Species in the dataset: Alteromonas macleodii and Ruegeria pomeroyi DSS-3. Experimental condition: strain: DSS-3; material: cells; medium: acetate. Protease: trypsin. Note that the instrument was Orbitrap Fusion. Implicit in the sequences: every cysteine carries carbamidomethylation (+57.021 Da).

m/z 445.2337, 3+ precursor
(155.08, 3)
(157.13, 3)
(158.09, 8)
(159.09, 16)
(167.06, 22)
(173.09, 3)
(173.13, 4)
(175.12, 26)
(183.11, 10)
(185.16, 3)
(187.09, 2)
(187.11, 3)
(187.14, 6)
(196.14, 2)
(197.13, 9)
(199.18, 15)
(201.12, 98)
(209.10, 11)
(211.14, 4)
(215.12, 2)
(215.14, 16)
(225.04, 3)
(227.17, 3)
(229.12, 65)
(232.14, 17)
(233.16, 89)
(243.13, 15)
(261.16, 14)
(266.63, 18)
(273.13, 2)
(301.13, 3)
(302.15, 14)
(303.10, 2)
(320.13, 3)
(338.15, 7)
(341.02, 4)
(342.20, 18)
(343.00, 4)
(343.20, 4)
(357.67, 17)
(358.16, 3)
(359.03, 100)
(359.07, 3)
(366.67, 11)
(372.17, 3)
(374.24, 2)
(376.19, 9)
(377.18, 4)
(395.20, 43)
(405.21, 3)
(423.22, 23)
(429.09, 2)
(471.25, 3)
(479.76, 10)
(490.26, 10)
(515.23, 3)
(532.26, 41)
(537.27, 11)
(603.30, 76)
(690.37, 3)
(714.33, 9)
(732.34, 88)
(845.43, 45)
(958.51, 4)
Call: FLDLLEAHYGR
Chance of being right: 0.65
Other possibilities: FLDILEAHYGR (confidence 0.30)
Peak labels (top candidate):
y1	175.12
y2	232.14
y3	395.20
y4	532.26
y4(2+)	266.63
y5	603.30
y5(2+)	302.15
y6	732.34
y6(2+)	366.67
y7	845.43
y7(2+)	423.22
y8	958.51
y8(2+)	479.76
y9(2+)	537.27
b2	261.16
b3	376.19
y1-NH3	158.09
y2-NH3	215.12
y4-NH3	515.23
y6-H2O	714.33
y6-H2O(2+)	357.67
y6-NH3(2+)	358.16
y8-NH3(2+)	471.25
a2	233.16
LL-CO internal	199.18
LD-CO internal	201.12
AH internal	209.10
LE-CO internal	215.14
LL internal	227.17
LD internal	229.12
LE internal	243.13
HY-CO internal	273.13
HY internal	301.13
EAH-H2O internal	320.13
EAH internal	338.15
LDL internal	342.20
AHY internal	372.17